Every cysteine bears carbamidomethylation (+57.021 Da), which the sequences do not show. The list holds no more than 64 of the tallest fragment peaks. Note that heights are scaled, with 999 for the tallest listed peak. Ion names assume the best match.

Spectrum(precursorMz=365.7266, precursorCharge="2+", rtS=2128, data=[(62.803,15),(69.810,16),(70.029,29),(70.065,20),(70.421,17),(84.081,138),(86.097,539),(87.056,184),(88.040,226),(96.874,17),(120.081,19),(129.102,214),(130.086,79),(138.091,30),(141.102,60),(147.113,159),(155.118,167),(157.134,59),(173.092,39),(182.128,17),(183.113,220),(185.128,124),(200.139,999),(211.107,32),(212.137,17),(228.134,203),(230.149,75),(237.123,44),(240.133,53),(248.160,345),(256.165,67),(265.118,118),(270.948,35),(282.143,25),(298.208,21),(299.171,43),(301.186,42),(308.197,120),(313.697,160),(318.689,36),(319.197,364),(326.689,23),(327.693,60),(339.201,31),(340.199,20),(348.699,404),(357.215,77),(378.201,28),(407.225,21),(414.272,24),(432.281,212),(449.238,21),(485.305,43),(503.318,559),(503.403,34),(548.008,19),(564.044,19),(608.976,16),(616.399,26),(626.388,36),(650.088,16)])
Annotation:
y1 +K 147.113
y2 +T 248.160
y3 +A 319.197
y4 +L 432.281
y5 +A 503.318
y6 +L 616.399
b2 +NL 228.134
b3 +A 299.171
y1-H2O 129.102
y1-NH3 130.086
y2-H2O 230.149
y3-H2O 301.186
y4-H2O 414.272
y5-H2O 485.305
b2-NH3 211.107
b3-NH3 282.143
a1 87.056
a2 200.139
prec-NH3++ 357.215
LA-CO internal 157.134
AT internal 173.092
LA internal 185.128
ALA internal 256.165
immonium K-NH3 84.081
immonium L/I 86.097
Sequences that fit:
1. NLALATK [99%]
Calculated mass: 729.4385 Da; Intensity explained: 68%; Backbone bonds with an ion: 6 of 6; From protein: Large ribosomal subunit protein uL10 (rplJ, A0ABM5M3K1); Order not fixed by the main ion series: none

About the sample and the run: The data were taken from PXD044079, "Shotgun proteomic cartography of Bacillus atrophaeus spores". Sample source (organism): Bacillus atrophaeus ATCC 9372. Recorded for this sample: strain: ATCC 9372; material: spores; extract: SDS-PAGE single band, trypsin digest. Proteins were subjected to digestion with trypsin. The data come from Q Exactive HF.